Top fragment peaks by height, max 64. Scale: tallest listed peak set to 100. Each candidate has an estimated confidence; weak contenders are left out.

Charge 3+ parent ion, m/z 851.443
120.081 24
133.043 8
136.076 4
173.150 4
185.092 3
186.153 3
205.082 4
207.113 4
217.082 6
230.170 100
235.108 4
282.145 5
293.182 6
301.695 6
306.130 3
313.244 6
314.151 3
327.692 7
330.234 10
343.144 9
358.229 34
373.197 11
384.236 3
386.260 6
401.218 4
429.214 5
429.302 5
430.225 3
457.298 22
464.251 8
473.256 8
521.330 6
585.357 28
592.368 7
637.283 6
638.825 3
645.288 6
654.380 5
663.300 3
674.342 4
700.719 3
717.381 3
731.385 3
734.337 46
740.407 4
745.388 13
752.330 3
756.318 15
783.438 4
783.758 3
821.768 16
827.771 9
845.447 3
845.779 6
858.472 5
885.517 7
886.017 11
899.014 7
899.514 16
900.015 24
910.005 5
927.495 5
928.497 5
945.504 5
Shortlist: no reliable match
Precursor neutral mass: 2551.307 Da

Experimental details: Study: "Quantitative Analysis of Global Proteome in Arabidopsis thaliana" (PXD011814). The sample analysed here came from Arabidopsis thaliana. Sample conditions: material: seedling. The enzyme used for digestion was trypsin. Fragmentation by HCD; spectra measured on Q Exactive.